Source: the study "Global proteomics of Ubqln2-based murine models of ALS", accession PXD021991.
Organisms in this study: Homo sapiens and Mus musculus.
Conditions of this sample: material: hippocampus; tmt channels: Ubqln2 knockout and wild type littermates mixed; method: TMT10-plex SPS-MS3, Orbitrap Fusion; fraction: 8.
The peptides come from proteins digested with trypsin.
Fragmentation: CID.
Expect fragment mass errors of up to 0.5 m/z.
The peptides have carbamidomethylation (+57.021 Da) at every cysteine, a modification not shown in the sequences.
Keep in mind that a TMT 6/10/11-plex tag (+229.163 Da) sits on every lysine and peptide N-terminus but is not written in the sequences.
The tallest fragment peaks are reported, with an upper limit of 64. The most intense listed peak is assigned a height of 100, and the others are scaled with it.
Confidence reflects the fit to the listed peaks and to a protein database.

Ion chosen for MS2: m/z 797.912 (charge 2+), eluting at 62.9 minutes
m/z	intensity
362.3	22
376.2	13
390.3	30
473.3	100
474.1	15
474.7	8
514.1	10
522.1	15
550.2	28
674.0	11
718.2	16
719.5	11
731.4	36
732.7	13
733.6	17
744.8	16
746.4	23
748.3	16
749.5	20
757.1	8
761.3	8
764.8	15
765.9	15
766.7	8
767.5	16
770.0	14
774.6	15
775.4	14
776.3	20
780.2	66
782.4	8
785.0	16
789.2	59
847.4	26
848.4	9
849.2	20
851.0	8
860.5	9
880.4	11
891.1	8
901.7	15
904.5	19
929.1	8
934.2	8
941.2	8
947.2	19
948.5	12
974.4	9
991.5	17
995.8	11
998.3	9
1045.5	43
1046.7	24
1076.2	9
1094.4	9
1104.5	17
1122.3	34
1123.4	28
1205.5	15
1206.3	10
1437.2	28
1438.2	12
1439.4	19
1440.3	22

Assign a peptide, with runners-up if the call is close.
CCPVTGSMPK
How sure: high, 99%

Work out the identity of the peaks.
- a1, 362.3
- y1, 376.2
- b1, 390.3
- y2, 473.3
- y2 13C, 474.1
- y7^2, 474.7
- a2, 522.1
- b2, 550.2
- y5-NH3, 731.4
- b4, 746.4
- y5, 748.3
- parent-H2O^2, 789.2
- b5, 847.4
- b5 13C, 848.4
- b6, 904.5
- b7, 991.5
- y8, 1045.5
- y8 13C, 1046.7
- b8-H2O, 1104.5
- b8, 1122.3
- b8 13C, 1123.4
- y9, 1205.5
- y9 13C, 1206.3

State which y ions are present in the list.
y1, y2, y5, y7, y8 and y9.

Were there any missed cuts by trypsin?
No site was missed.

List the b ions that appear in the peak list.
b1, b2, b4, b5, b6, b7 and b8.